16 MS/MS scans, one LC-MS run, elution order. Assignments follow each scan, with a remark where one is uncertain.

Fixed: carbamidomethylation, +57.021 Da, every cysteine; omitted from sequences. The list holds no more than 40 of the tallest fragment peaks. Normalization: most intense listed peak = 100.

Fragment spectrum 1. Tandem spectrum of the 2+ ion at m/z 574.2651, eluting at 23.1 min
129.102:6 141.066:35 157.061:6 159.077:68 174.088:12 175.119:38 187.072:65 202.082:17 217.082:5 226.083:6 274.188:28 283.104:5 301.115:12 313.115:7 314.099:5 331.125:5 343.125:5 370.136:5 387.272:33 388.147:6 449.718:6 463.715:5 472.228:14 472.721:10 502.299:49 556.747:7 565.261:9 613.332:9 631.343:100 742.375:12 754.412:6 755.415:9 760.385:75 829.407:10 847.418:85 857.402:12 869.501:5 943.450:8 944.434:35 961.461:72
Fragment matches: 175.119 [y1] | 274.188 [y2] | 387.272 [y3] | 502.299 [y4] | 631.343 [y5] | 760.385 [y6] | 847.418 [y7] | 961.461 [y8] | 187.072 [b2] | 301.115 [b3] | 388.147 [b4] | 613.332 [y5-H2O] | 742.375 [y6-H2O] | 829.407 [y7-H2O] | 943.450 [y8-H2O] | 944.434 [y8-NH3] | 472.228 [y8-H2O²⁺] | 472.721 [y8-NH3²⁺] | 283.104 [b3-H2O] | 370.136 [b4-H2O] | 159.077 [a2] | 565.261 [prec-H2O²⁺] | 174.088 [int(NS-CO)] | 202.082 [int(NS)] | 217.082 [int(SE)] | 313.115 [int(ENS-H2O)] | 331.125 [int(ENS)]
Top candidate: GENSEEDIVR
Estimated probability: 99%
Lower-ranked matches: none close
Precursor mass error: +0.3 ppm
Share of listed intensity explained: 88%
Source protein: L-proline glycine betaine binding ABC transporter protein ProX (proX, A0AA86AIF1)
Observed mass: 1146.516 Da

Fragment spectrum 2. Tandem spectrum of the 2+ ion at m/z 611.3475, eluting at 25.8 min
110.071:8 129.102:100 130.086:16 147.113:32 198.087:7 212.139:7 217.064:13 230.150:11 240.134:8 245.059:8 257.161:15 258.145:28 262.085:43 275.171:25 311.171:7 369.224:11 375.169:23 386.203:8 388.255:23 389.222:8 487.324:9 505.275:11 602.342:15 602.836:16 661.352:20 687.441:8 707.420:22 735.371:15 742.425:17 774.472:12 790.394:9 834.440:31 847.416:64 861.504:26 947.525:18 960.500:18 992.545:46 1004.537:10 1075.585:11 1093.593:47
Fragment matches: 147.113 [y1] | 275.171 [y2] | 388.255 [y3] | 487.324 [y4] | 687.441 [y6] | 774.472 [y7] | 861.504 [y8] | 992.545 [y9] | 1093.593 [y10] | 230.150 [b2] | 735.371 [b7] | 834.440 [b8] | 947.525 [b9] | 1075.585 [b10] | 129.102 [y1-H2O] | 130.086 [y1-NH3] | 257.161 [y2-H2O] | 258.145 [y2-NH3] | 212.139 [b2-H2O] | 602.342 [prec-H2O²⁺] | 602.836 [prec-NH3²⁺]
Top candidate: KTMSSSLVLQK
Estimated probability: 99%
Lower-ranked matches: none close
Precursor mass error: +0.5 ppm
Share of listed intensity explained: 62%
Source protein: Alkyl hydroperoxide reductase C (SMUL_3225, A0AA86APB6)
Observed mass: 1220.680 Da
Another precursor seems to contribute: M(+15.99)NIGEGSLEQK, charge 2, m/z 611.29; its peaks: 262.085 [b2] | 375.169 [b3] | 661.352 [y6] | 790.394 [y7] | 847.416 [y8] | 960.500 [y9]

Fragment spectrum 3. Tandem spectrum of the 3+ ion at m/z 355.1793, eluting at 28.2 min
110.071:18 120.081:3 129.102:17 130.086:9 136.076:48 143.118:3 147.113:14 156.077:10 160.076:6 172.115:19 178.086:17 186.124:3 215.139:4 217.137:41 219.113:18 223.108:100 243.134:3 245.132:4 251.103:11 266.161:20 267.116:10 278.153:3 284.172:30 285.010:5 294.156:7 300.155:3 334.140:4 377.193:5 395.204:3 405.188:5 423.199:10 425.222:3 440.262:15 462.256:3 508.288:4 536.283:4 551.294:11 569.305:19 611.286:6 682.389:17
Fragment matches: 147.113 [y1] | 284.172 [y2] | 440.262 [y4] | 569.305 [y5] | 682.389 [y6] | 251.103 [b2] | 129.102 [y1-H2O] | 130.086 [y1-NH3] | 266.161 [y2-H2O] | 551.294 [y5-H2O] | 223.108 [a2] | 215.139 [int(LE-CO)] | 217.137 [int(ML-CO)] | 243.134 [int(LE)] | 245.132 [int(ML)] | 294.156 [int(GVH)] | 300.155 [int(LEG)] | 423.199 [int(EGVH)] | 110.071 [immonium H] | 136.076 [immonium Y]
Top candidate: SYMLEGVHK
Estimated probability: 99%
Lower-ranked matches: none close
Precursor mass error: -0.7 ppm
Share of listed intensity explained: 75%
Source protein: Glutamate 5-kinase (proB, A0AA86AJR0)
Observed mass: 1062.516 Da

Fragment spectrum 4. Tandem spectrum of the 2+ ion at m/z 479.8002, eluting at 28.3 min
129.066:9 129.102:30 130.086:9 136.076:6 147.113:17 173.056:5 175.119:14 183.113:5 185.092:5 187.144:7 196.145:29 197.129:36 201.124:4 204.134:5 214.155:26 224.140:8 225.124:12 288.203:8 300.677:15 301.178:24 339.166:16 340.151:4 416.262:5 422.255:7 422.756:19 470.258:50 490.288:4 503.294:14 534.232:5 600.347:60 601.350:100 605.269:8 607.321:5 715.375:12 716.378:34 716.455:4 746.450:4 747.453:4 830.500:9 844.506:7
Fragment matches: -
Top candidate: no reliable match
Observed mass: 957.586 Da

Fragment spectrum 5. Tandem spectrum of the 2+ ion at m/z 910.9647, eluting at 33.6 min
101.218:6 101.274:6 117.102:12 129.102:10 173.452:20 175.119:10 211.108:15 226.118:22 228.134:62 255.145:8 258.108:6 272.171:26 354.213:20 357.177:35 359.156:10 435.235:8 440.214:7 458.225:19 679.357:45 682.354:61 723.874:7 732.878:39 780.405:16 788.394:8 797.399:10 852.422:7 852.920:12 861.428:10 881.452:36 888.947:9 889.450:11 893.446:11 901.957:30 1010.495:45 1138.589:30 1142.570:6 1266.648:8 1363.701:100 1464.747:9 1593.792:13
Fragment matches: 175.119 [y1] | 272.171 [y2] | 435.235 [y3] | 679.357 [y5] | 780.405 [y6] | 881.452 [y7] | 1010.495 [y8] | 1138.589 [y9] | 1266.648 [y10] | 1363.701 [y11] | 682.354 [y11²⁺] | 1464.747 [y12] | 732.878 [y12²⁺] | 1593.792 [y13] | 797.399 [y13²⁺] | 861.428 [y14²⁺] | 228.134 [b2] | 357.177 [b3] | 458.225 [b4] | 1142.570 [b10] | 255.145 [y2-NH3] | 723.874 [y12-H2O²⁺] | 788.394 [y13-H2O²⁺] | 852.422 [y14-H2O²⁺] | 852.920 [y14-NH3²⁺] | 211.108 [b2-NH3] | 440.214 [b4-H2O] | 901.957 [prec-H2O²⁺] | 226.118 [int(PQ)] | 258.108 [int(QE)] | 354.213 [int(PQK)] | 359.156 [int(QET)]
Top candidate: VQETPQKETTPFYPR
Estimated probability: 99%
Lower-ranked matches: none close
Precursor mass error: +2.4 ppm
Share of listed intensity explained: 90%
Source protein: GDP-mannose 4,6-dehydratase (gmd, A0AA86APX6)
Observed mass: 1819.915 Da

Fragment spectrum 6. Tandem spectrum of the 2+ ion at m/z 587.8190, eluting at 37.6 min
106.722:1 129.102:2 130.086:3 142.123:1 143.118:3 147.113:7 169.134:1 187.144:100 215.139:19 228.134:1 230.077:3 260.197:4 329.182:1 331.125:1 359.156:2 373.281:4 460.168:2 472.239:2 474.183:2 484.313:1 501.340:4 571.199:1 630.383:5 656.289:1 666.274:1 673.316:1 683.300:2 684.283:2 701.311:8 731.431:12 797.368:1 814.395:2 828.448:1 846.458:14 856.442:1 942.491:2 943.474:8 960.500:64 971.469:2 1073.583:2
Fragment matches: 147.113 [y1] | 260.197 [y2] | 373.281 [y3] | 501.340 [y4] | 630.383 [y5] | 731.431 [y6] | 846.458 [y7] | 960.500 [y8] | 1073.583 [y9] | 215.139 [b2] | 329.182 [b3] | 129.102 [y1-H2O] | 130.086 [y1-NH3] | 484.313 [y4-NH3] | 828.448 [y7-H2O] | 942.491 [y8-H2O] | 943.474 [y8-NH3] | 472.239 [y8-NH3²⁺] | 656.289 [b6-H2O] | 187.144 [a2] | 228.134 [int(LN)] | 230.077 [int(ND)] | 331.125 [int(NDT)] | 359.156 [int(TEQ)] | 460.168 [int(NDTE)] | 474.183 [int(DTEQ)]
Top candidate: TLNDTEQLIK
Estimated probability: 99%
Lower-ranked matches: none close
Precursor mass error: -0.6 ppm
Share of listed intensity explained: 90%
Source protein: Phosphoribosylaminoimidazole-succinocarboxamide synthase (purC, A0AA86AMZ5)
Observed mass: 1173.623 Da

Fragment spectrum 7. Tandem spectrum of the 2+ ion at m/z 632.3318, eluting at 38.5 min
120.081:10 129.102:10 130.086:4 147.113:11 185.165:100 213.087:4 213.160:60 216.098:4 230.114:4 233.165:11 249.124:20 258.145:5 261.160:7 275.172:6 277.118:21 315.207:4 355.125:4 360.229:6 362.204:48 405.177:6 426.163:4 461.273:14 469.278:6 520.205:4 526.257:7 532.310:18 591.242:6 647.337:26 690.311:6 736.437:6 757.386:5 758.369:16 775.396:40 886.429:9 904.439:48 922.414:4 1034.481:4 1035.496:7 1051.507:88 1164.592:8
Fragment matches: 147.113 [y1] | 275.172 [y2] | 362.204 [y3] | 461.273 [y4] | 532.310 [y5] | 647.337 [y6] | 775.396 [y7] | 904.439 [y8] | 1051.507 [y9] | 526.257 [y9²⁺] | 1164.592 [y10] | 213.160 [b2] | 360.229 [b3] | 129.102 [y1-H2O] | 130.086 [y1-NH3] | 258.145 [y2-NH3] | 757.386 [y7-H2O] | 758.369 [y7-NH3] | 886.429 [y8-H2O] | 1034.481 [y9-NH3] | 185.165 [a2] | 216.098 [int(SQ)] | 233.165 [int(LF-CO)] | 249.124 [int(FE-CO)] | 261.160 [int(LF)] | 277.118 [int(FE)] | 405.177 [int(FEQ)] | 520.205 [int(FEQD)] | 120.081 [immonium F]
Top candidate: VLFEQDAVSQK
Estimated probability: 99%
Lower-ranked matches: none close
Precursor mass error: -1.3 ppm
Share of listed intensity explained: 92%
Source protein: RND efflux system, membrane fusion protein CmeA (SMUL_1359, A0AA86AKT9)
Observed mass: 1262.649 Da

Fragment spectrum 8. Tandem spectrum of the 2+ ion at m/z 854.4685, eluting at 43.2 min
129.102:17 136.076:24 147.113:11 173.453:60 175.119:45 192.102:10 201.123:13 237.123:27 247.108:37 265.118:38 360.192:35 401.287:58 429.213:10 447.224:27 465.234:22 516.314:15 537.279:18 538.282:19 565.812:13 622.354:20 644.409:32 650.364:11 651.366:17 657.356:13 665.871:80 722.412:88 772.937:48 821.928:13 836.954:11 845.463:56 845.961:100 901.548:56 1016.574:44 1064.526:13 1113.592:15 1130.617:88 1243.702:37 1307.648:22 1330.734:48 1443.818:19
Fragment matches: 175.119 [y1] | 401.287 [y3] | 516.314 [y4] | 644.409 [y5] | 901.548 [y7] | 1016.574 [y8] | 1130.617 [y9] | 565.812 [y9²⁺] | 1243.702 [y10] | 622.354 [y10²⁺] | 1330.734 [y11] | 665.871 [y11²⁺] | 1443.818 [y12] | 722.412 [y12²⁺] | 772.937 [y13²⁺] | 265.118 [b2] | 465.234 [b4] | 1064.526 [b9] | 1307.648 [b11] | 1113.592 [y9-NH3] | 657.356 [y11-NH3²⁺] | 247.108 [b2-H2O] | 360.192 [b3-H2O] | 447.224 [b4-H2O] | 237.123 [a2] | 845.463 [prec-H2O²⁺] | 845.961 [prec-NH3²⁺] | 201.123 [int(LS)] | 136.076 [immonium Y]
Top candidate: YTLSLNDKEKDLIR
Estimated probability: 99%
Lower-ranked matches: none close
Precursor mass error: +1.3 ppm
Share of listed intensity explained: 85%
Source protein: Protein translocase subunit SecD (secD, A0AA86E373)
Observed mass: 1706.922 Da

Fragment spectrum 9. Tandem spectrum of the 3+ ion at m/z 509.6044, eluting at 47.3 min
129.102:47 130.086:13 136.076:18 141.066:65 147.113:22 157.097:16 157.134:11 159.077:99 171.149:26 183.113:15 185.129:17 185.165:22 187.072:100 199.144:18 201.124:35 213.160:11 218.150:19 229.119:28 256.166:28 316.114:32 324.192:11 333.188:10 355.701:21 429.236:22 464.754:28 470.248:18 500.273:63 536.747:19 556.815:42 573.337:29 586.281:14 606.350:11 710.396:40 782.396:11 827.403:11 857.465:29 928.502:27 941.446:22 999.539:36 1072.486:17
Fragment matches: 147.113 [y1] | 218.150 [y2] | 573.337 [y5] | 710.396 [y6] | 355.701 [y6²⁺] | 857.465 [y7] | 429.236 [y7²⁺] | 928.502 [y8] | 464.754 [y8²⁺] | 999.539 [y9] | 500.273 [y9²⁺] | 556.815 [y10²⁺] | 606.350 [y11²⁺] | 187.072 [b2] | 316.114 [b3] | 129.102 [y1-H2O] | 130.086 [y1-NH3] | 201.124 [y2-NH3] | 159.077 [a2] | 157.134 [int(IA-CO)] | 185.129 [int(IA)] | 185.165 [int(VI-CO)] | 213.160 [int(VI)] | 229.119 [int(EV)] | 256.166 [int(IAA)]
Top candidate: GEEVIAAFHNLQAK
Estimated probability: 99%
Lower-ranked matches: none close
Precursor mass error: +1.6 ppm
Share of listed intensity explained: 74%
Source protein: ModE-like regulatory protein (SMUL_2886, A0AA86AQT6)
Observed mass: 1525.791 Da

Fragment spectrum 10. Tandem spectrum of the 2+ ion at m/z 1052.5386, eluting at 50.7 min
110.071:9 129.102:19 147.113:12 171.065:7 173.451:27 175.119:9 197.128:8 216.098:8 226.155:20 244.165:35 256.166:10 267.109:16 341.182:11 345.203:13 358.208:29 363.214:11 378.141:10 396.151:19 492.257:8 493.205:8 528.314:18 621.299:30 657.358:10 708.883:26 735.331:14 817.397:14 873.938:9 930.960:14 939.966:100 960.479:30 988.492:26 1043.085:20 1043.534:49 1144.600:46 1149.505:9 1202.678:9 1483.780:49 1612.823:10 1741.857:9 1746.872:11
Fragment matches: 147.113 [y1] | 244.165 [y2] | 358.208 [y3] | 528.314 [y5] | 657.358 [y6] | 1144.600 [y10] | 1483.780 [y13] | 1612.823 [y14] | 1741.857 [y15] | 939.966 [y16²⁺] | 988.492 [y17²⁺] | 226.155 [b2] | 363.214 [b3] | 492.257 [b4] | 621.299 [b5] | 960.479 [b8] | 817.397 [b14²⁺] | 1746.872 [b15] | 873.938 [b15²⁺] | 930.960 [b16²⁺] | 129.102 [y1-H2O] | 341.182 [y3-NH3] | 345.203 [b3-H2O] | 1043.534 [prec-H2O²⁺] | 267.109 [int(HE)] | 378.141 [int(HEE-H2O)] | 396.151 [int(HEE)] | 493.205 [int(PHEE)] | 110.071 [immonium H]
Top candidate: KPHEEPEIPNYLEGINPK
Estimated probability: 95%
Lower-ranked matches: none close
Precursor mass error: -0.5 ppm
Share of listed intensity explained: 81%
Observed mass: 2103.063 Da

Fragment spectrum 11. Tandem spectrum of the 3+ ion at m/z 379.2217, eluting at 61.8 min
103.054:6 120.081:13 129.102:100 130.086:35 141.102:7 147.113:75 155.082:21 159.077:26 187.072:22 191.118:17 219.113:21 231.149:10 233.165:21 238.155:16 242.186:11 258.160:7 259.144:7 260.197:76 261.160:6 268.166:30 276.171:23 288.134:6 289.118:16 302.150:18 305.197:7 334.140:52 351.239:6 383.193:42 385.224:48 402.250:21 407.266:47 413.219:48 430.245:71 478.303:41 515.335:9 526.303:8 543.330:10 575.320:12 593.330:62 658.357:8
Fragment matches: 147.113 [y1] | 260.197 [y2] | 407.266 [y3] | 478.303 [y4] | 593.330 [y5] | 276.171 [b2] | 430.245 [b4] | 543.330 [b5] | 658.357 [b6] | 129.102 [y1-H2O] | 130.086 [y1-NH3] | 242.186 [y2-H2O] | 575.320 [y5-H2O] | 258.160 [b2-H2O] | 259.144 [b2-NH3] | 413.219 [b4-NH3] | 526.303 [b5-NH3] | 402.250 [a4] | 515.335 [a5] | 155.082 [int(PG)] | 159.077 [int(DA-CO)] | 187.072 [int(DA)] | 191.118 [int(AF-CO)] | 219.113 [int(AF)] | 233.165 [int(FL-CO)] | 261.160 [int(FL)] | 268.166 [int(PGL)] | 302.150 [int(FPG)] | 334.140 [int(DAF)] | 383.193 [int(PGLD)] | 120.081 [immonium F]
Top candidate: KFPGLDAFLK
Estimated probability: 99%
Lower-ranked matches: none close
Precursor mass error: -0.4 ppm
Share of listed intensity explained: 89%
Source protein: Uncharacterized protein (SMUL_3261, A0AA86E454)
Observed mass: 1134.643 Da

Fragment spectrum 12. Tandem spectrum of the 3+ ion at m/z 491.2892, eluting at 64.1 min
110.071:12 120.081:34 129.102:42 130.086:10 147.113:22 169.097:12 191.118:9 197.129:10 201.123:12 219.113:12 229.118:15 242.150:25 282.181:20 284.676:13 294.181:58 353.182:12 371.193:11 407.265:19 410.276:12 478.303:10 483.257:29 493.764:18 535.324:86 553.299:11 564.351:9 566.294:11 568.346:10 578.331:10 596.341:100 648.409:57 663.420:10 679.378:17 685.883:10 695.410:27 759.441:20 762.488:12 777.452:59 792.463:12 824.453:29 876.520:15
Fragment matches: 147.113 [y1] | 294.181 [y2] | 407.265 [y3] | 478.303 [y4] | 535.324 [y5] | 648.409 [y6] | 777.452 [y7] | 876.520 [y8] | 483.257 [b5] | 596.341 [b6] | 695.410 [b7] | 824.453 [b8] | 129.102 [y1-H2O] | 130.086 [y1-NH3] | 759.441 [y7-H2O] | 578.331 [b6-H2O] | 568.346 [a6] | 169.097 [int(PA)] | 201.123 [int(VE-CO)] | 229.118 [int(VE)] | 242.150 [int(LGA)] | 282.181 [int(PAI)] | 371.193 [int(ELGA)] | 410.276 [int(KPAI)] | 120.081 [immonium F]
Top candidate: ADKPAIVELGAIFK
Estimated probability: 99%
Lower-ranked matches: none close
Precursor mass error: +0.8 ppm
Share of listed intensity explained: 81%
Source protein: Valine--tRNA ligase (valS, A0AA86AMH1)
Observed mass: 1470.846 Da

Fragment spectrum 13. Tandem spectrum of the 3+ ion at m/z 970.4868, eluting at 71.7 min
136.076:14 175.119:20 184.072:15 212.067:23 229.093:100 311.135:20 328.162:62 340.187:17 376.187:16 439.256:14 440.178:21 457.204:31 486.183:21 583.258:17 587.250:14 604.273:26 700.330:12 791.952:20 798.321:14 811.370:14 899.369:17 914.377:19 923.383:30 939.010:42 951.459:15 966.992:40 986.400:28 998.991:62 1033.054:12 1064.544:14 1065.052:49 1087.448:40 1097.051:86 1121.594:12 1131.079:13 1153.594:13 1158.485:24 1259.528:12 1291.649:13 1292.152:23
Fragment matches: 583.258 [y5] | 811.370 [y7] | 998.991 [y18²⁺] | 1097.051 [y20²⁺] | 1153.594 [y21²⁺] | 1291.649 [y23²⁺] | 229.093 [b2] | 328.162 [b3] | 457.204 [b4] | 604.273 [b5] | 966.992 [y18-CH4SO²⁺] | 1065.052 [y20-CH4SO²⁺] | 1121.594 [y21-CH4SO²⁺] | 212.067 [b2-NH3] | 311.135 [b3-NH3] | 440.178 [b4-NH3] | 587.250 [b5-NH3] | 700.330 [b6-NH3] | 340.187 [int(PEL)] | 376.187 [int(VEF)] | 439.256 [int(VPEL)] | 136.076 [immonium Y] | 1292.152 [y23²⁺ M+1]
Top candidate: NNVEFIPVPELVGKDNYAVLDAM(+15.99)M(+15.99)AK
Estimated probability: 90%
Lower-ranked matches: none close
Precursor mass error: +1.2 ppm
Share of listed intensity explained: 66%
Source protein: Aldehyde ferredoxin oxidoreductase (aor, A0AA86AMM1)
Observed mass: 2908.439 Da

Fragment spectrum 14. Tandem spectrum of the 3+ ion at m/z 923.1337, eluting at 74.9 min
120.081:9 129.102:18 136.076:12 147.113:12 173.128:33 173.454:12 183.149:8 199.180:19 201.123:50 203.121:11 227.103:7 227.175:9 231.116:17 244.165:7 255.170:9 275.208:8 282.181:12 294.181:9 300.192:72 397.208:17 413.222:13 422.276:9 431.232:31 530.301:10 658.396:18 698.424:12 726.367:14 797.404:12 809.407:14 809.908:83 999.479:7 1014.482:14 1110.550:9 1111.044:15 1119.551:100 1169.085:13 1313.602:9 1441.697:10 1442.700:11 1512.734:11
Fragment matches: 147.113 [y1] | 275.208 [y2] | 422.276 [y3] | 698.424 [y5] | 1441.697 [y12] | 1014.482 [y18²⁺] | 1119.551 [y20²⁺] | 1169.085 [y21²⁺] | 201.123 [b2] | 300.192 [b3] | 431.232 [b4] | 530.301 [b5] | 129.102 [y1-H2O] | 1110.550 [y9-NH3] | 1111.044 [y20-NH3²⁺] | 282.181 [b3-H2O] | 413.222 [b4-H2O] | 173.128 [a2] | 203.121 [int(VM-CO)] | 231.116 [int(VM)] | 397.208 [int(PLGE)] | 120.081 [immonium F] | 136.076 [immonium Y] | 1442.700 [y12 M+1]
Top candidate: SLVMVPLGESLEAGEQENADYLFKK
Estimated probability: 90%
Lower-ranked matches: none close
Precursor mass error: +0.2 ppm
Share of listed intensity explained: 67%
Source protein: Pyruvate-ferredoxin/flavodoxin oxidoreductase (por, A0AA86AQI5)
Observed mass: 2766.379 Da

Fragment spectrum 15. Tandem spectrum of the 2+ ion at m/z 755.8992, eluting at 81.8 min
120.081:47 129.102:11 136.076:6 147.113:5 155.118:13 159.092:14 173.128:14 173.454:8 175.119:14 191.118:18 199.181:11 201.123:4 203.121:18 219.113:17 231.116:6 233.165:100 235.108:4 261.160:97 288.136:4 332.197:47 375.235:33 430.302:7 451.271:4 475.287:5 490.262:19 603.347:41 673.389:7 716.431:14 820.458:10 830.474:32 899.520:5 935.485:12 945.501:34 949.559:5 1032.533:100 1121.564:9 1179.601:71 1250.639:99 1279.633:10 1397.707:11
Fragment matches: 175.119 [y1] | 375.235 [y3] | 490.262 [y4] | 603.347 [y5] | 716.431 [y6] | 830.474 [y7] | 945.501 [y8] | 1032.533 [y9] | 1179.601 [y10] | 1250.639 [y11] | 1397.707 [y12] | 261.160 [b2] | 332.197 [b3] | 233.165 [a2] | 173.128 [int(SL-CO)] | 191.118 [int(FA-CO)] | 201.123 [int(SL)] | 219.113 [int(FA)] | 235.108 [int(FS)] | 120.081 [immonium F]
Top candidate: IFAFSDNILDSLR
Estimated probability: 99%
Lower-ranked matches: none close
Precursor mass error: +0.7 ppm
Share of listed intensity explained: 83%
Source protein: Invasion antigen CiaB (SMUL_2578, A0AA86AP38)
Observed mass: 1509.784 Da

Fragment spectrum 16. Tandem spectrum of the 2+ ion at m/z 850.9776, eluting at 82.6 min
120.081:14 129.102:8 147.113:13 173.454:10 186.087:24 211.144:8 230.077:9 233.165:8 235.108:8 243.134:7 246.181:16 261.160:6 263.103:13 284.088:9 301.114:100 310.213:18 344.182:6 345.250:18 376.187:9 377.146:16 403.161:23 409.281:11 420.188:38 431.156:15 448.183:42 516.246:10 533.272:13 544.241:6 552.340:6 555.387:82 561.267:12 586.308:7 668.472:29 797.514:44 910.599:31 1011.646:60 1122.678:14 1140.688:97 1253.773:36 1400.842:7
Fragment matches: 147.113 [y1] | 246.181 [y2] | 345.250 [y3] | 555.387 [y5] | 668.472 [y6] | 797.514 [y7] | 910.599 [y8] | 1011.646 [y9] | 1140.688 [y10] | 1253.773 [y11] | 1400.842 [y12] | 186.087 [b2] | 301.114 [b3] | 448.183 [b4] | 561.267 [b5] | 129.102 [y1-H2O] | 1122.678 [y10-H2O] | 284.088 [b3-NH3] | 431.156 [b4-NH3] | 544.241 [b5-NH3] | 420.188 [a4] | 533.272 [a5] | 211.144 [int(LP)] | 230.077 [int(ND)] | 233.165 [int(FI-CO)] | 235.108 [int(DF-CO)] | 243.134 [int(IE)] | 261.160 [int(FI)] | 263.103 [int(DF)] | 310.213 [int(PIV)] | 344.182 [int(IET)] | 376.187 [int(DFI)] | 377.146 [int(NDF)] | 409.281 [int(PIVV)] | 120.081 [immonium F]
Top candidate: ANDFIETLELPIVVK
Estimated probability: 99%
Lower-ranked matches: none close
Precursor mass error: +0.6 ppm
Share of listed intensity explained: 94%
Source protein: Phosphoribosylamine--glycine ligase (purD, A0AA86DZ39)
Observed mass: 1699.941 Da

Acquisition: The study's record names Sulfurospirillum multivorans and Sulfurospirillum cavolei NBRC 109482. Sample details: material: cells; extract: crude extract, short SDS gel cleanup. Proteins were proteolysed with trypsin. Acquisition: HCD on Orbitrap Fusion.